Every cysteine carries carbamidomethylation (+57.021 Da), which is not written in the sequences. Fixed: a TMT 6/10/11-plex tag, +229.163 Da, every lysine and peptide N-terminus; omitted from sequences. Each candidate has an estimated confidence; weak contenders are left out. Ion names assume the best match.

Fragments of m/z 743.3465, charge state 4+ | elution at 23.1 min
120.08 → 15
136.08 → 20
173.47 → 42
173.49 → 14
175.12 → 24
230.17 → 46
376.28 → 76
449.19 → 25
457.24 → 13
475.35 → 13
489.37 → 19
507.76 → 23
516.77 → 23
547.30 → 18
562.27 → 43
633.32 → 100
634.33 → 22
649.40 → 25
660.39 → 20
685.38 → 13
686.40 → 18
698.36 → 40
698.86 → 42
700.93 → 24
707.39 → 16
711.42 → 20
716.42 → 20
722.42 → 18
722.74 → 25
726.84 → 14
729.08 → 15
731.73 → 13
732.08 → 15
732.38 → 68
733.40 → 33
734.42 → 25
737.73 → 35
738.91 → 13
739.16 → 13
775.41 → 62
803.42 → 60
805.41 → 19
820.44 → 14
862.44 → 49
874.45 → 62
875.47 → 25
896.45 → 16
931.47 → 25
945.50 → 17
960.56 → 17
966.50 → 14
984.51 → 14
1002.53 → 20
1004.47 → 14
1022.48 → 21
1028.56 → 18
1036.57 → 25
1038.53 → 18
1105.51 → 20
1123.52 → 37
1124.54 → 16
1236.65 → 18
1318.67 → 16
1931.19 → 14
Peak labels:
175.12	y1+
230.17	whole tag
449.19	y3+
547.30	b3+
562.27	y4+
633.32	y5+
660.39	b4+
732.38	y6+
775.41	b5+
803.42	y7+
862.44	b6+
874.45	y8+
945.50	y9+
1002.53	y10+
1004.47	b7-H2O+
1022.48	b7+
1105.51	b8-H2O+
1123.52	b8+
Candidate: ETSLDSCTLDTAESGGDGAAAVALCNR
Assignment confidence: 99%
Modified residues: only the fixed ones | Calculated mass: 2969.3545 Da | Error: +0.8 ppm | Matched intensity: 42% | Cleavages seen: 15 of 26 | Protein match: Chitinase (CHLRE_10g458350v5, A0A2K3DBP7) | Protein positions: 134-160 | Precursor neutral mass: 2969.357 Da | Residues the ladder does not order: E1-S3, L9-D17, C25-N26

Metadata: Organism of origin: Chlamydomonas reinhardtii. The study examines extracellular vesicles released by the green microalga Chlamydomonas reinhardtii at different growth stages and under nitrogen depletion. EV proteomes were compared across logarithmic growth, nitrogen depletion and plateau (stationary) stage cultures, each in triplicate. Conditions of this sample: material: extracellular vesicles from culture medium. Digested with trypsin. These are HCD spectra acquired on Orbitrap Fusion.